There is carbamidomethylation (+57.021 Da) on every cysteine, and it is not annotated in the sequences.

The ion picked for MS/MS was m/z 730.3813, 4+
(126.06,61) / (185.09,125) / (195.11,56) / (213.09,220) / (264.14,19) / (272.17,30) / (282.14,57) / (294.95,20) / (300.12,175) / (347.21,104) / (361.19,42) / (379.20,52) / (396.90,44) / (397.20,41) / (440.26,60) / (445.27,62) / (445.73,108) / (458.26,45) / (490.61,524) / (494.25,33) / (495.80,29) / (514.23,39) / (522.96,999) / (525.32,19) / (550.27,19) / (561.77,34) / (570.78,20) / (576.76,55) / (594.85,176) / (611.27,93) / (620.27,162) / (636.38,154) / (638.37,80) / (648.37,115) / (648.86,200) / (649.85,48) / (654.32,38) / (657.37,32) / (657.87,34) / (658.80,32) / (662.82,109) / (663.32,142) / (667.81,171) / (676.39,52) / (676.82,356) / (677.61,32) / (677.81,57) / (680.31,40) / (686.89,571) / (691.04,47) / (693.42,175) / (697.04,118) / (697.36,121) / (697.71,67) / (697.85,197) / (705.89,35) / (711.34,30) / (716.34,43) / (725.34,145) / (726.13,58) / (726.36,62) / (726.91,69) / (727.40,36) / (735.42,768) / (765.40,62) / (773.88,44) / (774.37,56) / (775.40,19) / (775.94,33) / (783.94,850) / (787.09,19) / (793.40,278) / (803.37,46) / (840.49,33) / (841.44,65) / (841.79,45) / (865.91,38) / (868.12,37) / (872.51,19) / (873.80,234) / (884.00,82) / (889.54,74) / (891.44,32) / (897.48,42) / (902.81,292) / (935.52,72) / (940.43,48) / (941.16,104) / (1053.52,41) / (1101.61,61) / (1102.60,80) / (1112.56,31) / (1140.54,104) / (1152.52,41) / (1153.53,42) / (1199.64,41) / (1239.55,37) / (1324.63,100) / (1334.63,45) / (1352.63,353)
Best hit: PDSPYSRPHDSLPPPSPTTPVPAPRPR 99%
Modifications: none; Chemical formula: C130H200N38O39; Monoisotopic mass: 2917.4835 Da; Error: +4.3 ppm; Explained intensity: 70%; Cleavages seen: 17 of 26; Precursor neutral mass: 2917.496 Da
Peak identities: 522.96 y15(3+) | 783.94 y15(2+) | 735.42 y14(2+) | 686.89 y13(2+) | 490.61 y14(3+) | 676.82 b12(2+) | 1352.63 b12 | 902.81 y25(3+) | 873.80 y24(3+) | 213.09 b2 | 594.85 y11(2+) | 693.42 y6 | 300.12 b3 | 667.81 b12-H2O(2+) | 620.27 b11(2+) | 725.34 b13(2+) | 185.09 a2 | 347.21 y6(2+) | 1324.63 a12 | 611.27 b11-H2O(2+) | 884.00 y17(2+) | 638.37 y12(2+) | 889.54 y8 | 726.91 y14-NH3(2+) | 841.44 y23(3+) | 445.27 y8(2+) | 726.13 precursor-NH3(4+) | 282.14 PPS internal | 195.11 PP internal | 576.76 b10(2+) | 379.20 PPPS internal | 676.39 y6-NH3 | 803.37 b7 | 458.26 y13(3+) | 773.88 b14(2+) | 396.90 y11(3+) | 716.34 b13-H2O(2+) | 1153.53 b10 iso1 | 1152.52 b10 | 865.91 b16(2+) | 1239.55 b11 | 840.49 y16(2+) | 272.17 y2 | 495.80 y9(2+) | 525.32 y4 | 264.14 PPS-H2O internal | 550.27 PHDSL internal | 872.51 y8-NH3 | 787.09 y22(3+)

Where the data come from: Taxonomy: Homo sapiens. Cleavage enzyme: trypsin. Ions fragmented via HCD.